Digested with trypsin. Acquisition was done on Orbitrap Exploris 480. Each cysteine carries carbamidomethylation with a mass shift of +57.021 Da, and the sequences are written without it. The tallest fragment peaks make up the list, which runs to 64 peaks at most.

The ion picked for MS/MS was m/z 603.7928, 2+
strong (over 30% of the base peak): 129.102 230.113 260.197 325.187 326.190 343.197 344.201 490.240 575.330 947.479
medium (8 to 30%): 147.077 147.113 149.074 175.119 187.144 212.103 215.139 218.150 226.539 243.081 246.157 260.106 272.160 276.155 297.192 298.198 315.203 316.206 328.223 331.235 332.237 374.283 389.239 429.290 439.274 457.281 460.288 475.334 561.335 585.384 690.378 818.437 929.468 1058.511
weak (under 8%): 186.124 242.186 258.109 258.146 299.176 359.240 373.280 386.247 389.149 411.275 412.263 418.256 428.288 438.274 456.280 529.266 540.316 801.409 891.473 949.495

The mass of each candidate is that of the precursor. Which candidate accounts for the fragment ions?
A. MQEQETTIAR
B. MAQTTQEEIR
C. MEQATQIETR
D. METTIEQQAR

Option A, MQEQETTIAR.

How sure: confident, 99%
Ions assigned: y1 at 175.119, y2 at 246.157, y3 at 359.240, y4 at 460.288, y5 at 561.335, y6 at 690.378, y7 at 818.437, y8 at 947.479, b2 at 260.106, b3 at 389.149, y7-NH3 at 801.409, y8-H2O at 929.468, y9-NH3 at 1058.511, y9-H2O^2+ at 529.266, b2-NH3 at 243.081